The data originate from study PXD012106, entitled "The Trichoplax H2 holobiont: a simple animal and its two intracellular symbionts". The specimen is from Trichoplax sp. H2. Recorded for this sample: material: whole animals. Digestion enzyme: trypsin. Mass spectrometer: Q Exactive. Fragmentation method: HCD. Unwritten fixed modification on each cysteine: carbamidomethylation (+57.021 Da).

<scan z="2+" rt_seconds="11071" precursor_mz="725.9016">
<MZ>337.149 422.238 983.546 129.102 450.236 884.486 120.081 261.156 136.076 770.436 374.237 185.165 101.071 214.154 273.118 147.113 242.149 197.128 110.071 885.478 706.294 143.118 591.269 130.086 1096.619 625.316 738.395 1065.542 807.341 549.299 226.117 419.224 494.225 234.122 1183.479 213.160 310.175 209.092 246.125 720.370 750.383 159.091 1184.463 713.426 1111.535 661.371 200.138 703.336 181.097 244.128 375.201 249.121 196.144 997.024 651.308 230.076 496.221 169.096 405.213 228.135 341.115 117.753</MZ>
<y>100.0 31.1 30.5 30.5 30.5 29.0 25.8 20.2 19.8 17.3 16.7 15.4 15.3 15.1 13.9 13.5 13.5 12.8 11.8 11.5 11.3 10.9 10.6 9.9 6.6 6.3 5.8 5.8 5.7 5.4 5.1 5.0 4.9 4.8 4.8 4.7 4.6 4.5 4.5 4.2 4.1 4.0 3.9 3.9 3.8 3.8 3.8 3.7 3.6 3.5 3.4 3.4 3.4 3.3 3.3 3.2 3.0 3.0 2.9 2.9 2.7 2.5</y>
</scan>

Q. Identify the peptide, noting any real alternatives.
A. EPQIVNGPEILNK, probability 0.99

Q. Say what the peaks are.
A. [(147.113, "y1"), (261.156, "y2"), (374.237, "y3"), (713.426, "y6"), (770.436, "y7"), (884.486, "y8"), (983.546, "y9"), (1096.619, "y10"), (661.371, "y12(2+)"), (129.102, "y1-H2O"), (130.086, "y1-NH3"), (244.128, "y2-NH3"), (209.092, "b2-H2O"), (337.149, "b3-H2O"), (450.236, "b4-H2O"), (549.299, "b5-H2O"), (720.370, "b7-H2O"), (185.165, "int. IV-CO"), (200.138, "int. LN-CO"), (213.160, "int. IV"), (214.154, "int. QI-CO"), (226.117, "int. PQ"), (228.135, "int. LN"), (242.149, "int. QI"), (101.071, "Imm-Q")]

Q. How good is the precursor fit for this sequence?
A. The theoretical m/z is 725.8986, which gives an error of +4.1 ppm.